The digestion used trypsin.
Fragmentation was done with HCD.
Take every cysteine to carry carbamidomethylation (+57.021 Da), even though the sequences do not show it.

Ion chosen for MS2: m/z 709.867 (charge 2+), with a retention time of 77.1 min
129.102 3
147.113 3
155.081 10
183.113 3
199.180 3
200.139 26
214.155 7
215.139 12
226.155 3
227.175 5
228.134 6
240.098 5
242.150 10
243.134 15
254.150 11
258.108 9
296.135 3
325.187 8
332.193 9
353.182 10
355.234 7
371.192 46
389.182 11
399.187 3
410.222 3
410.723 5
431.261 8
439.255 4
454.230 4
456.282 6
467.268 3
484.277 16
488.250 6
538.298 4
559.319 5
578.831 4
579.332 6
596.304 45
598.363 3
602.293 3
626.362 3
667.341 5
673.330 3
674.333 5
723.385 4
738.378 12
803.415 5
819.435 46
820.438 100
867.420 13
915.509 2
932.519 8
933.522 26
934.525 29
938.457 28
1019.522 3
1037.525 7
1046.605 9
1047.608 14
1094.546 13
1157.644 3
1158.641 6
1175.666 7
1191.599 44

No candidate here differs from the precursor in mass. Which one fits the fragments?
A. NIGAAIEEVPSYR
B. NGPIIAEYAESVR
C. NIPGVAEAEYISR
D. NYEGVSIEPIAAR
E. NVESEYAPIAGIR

C: NIPGVAEAEYISR. Ion types: b and y; matched: 3 for A, 1 for B, 11 for C, 0 for D and 0 for E.

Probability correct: 99%
Peak identities: y(11)(2+) = 596.304 | y(11) = 1191.599 | y(8) = 938.457 | a(2) = 200.139 | y(7) = 867.420 | y(10) = 1094.546 | y(6) = 738.378 | int PGV = 254.150 | b(3) = 325.187 | y(9) = 1037.525 | b(2) = 228.134 | y(5) = 667.341 | y(4) = 538.298 | int PGVAE = 454.230 | y(9)-18 = 1019.522
Another precursor seems to contribute: IEQLLPYQVNAK (2+), giving y(1) = 147.113 | b(2) = 243.134 | y(3) = 332.193 | b(3) = 371.192 | y(4) = 431.261 | b(4) = 484.277 | y(5) = 559.319 | y(7) = 819.435 | y(8) = 932.519